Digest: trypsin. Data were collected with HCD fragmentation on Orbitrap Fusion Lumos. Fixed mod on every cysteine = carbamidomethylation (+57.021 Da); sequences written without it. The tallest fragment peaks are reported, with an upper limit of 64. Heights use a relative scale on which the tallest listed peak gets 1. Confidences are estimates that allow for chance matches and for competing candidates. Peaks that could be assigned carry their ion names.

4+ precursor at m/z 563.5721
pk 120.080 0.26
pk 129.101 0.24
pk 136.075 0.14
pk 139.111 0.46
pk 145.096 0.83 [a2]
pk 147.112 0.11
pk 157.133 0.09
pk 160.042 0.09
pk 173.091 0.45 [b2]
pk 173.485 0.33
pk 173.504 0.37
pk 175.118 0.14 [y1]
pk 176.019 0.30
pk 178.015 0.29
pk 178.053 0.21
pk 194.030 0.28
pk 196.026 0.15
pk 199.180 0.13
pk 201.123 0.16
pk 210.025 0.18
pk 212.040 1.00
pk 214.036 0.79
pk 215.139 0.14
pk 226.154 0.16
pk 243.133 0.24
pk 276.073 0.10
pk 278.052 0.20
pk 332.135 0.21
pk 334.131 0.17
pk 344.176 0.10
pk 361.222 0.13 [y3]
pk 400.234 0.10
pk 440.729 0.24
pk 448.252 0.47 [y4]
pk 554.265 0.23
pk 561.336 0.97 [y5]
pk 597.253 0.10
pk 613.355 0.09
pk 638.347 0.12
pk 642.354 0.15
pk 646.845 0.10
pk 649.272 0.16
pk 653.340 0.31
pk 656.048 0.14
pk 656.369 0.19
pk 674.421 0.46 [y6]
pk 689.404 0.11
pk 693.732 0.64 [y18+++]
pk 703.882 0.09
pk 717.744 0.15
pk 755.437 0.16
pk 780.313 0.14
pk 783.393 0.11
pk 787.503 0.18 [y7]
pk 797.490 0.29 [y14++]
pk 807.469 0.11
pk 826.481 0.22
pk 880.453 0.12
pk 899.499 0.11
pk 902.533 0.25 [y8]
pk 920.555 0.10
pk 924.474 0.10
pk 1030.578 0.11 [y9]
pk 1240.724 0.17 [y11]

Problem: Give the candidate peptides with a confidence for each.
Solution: TALEENPKKPIQDLLLSSVR - 99%

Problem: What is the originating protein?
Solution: Phosducin-like protein 3 (Pdcl3, Q8BVF2), residues 207 to 226.

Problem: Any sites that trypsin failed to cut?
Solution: 1: after K8.

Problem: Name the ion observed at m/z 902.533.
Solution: m/z 902.533: y8, the last 8 residues (DLLLSSVR), charge 1+.